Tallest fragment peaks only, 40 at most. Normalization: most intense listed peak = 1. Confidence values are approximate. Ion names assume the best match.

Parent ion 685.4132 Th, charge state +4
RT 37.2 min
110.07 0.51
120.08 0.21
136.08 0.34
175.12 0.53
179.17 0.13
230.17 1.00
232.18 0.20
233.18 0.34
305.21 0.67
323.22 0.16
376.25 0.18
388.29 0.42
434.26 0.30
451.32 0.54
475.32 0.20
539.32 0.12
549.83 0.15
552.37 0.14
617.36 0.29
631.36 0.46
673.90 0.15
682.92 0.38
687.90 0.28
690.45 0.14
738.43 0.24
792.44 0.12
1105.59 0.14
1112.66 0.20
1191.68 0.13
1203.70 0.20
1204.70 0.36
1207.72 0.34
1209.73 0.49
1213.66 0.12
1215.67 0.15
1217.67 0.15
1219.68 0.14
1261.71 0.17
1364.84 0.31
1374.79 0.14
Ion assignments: {"y1 +K[+304.2071]": 451.32, "y2 +T": 552.37, "y4 +GE": 738.43, "y7 +PPK[+304.2071]": 1364.84, "y7++": 682.92, "b1 +[+304.2071]-E": 434.26, "b4++ +MK[+304.2071]T": 549.83, "b5 +Y": 1261.71, "b5++": 631.36, "b6 +I": 1374.79, "b6++": 687.90, "imm(Y)": 136.08, "tag ion": 305.21}
Top candidate: [+304.2071]-EMK[+304.2071]TYIPPK[+304.2071]GETK[+304.2071] - 99%
Mods: a TMTpro tag on the N-terminus, a TMTpro tag on K3, a TMTpro tag on K9 and a TMTpro tag on K13; Chemical formula: C100[13C]28H212N20[15N]8O33S; Theoretical neutral mass: 2737.6194 Da; Mass error: +1.5 ppm; Bonds covered: 7 of 12; Species: Homo sapiens; Residues whose order the peaks leave open: M2-T4, P7-K9, G10-E11

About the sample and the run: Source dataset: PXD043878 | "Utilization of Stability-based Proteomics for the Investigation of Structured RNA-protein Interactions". The sample was sourced from Homo sapiens. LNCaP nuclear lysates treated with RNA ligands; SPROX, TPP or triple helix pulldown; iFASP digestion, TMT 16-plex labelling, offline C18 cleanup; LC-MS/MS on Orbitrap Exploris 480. Sample conditions: strain: LNCaP; material: nuclear lysate. Digestion protease: trypsin. For these measurements the instrument was Orbitrap Exploris 480 and fragmentation was done by HCD.